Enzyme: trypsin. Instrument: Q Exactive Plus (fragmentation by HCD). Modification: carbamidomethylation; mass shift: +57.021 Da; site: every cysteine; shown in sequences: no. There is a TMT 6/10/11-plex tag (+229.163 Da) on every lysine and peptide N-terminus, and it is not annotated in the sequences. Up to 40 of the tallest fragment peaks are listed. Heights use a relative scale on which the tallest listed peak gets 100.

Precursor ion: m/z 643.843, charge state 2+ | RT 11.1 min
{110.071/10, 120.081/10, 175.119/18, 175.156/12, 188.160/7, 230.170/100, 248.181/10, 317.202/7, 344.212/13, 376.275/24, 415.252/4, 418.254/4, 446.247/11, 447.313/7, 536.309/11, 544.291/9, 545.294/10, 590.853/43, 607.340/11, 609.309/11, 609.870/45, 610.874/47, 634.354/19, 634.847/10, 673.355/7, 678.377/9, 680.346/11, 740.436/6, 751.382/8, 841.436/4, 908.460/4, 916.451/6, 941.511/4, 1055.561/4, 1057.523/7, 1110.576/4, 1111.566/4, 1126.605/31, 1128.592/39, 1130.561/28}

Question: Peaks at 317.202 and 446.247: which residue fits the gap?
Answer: With a residue mass of 129.043, glutamate (E) matches the gap of 129.045.

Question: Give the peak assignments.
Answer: y1 +K (376.275); y2 +C (536.309); y3 +A (607.340); y4 +A (678.377); y5 +Y (841.436); b1 +S (317.202); b2 +E (446.247); b3 +Y (609.309); b4 +A (680.346); b5 +A (751.382); a2 (418.254); precursor-18^2 (634.847); tag ion (230.170)

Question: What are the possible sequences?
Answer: SEYAACK
Confidence: very high, 99%
Could also be: n/a

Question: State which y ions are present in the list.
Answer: y1, y2, y3, y4 and y5.

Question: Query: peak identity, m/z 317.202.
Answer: The annotation at m/z 317.202 is b1, which stands for the first residue (S), charge 1+.

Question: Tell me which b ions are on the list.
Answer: b1, b2, b3, b4 and b5.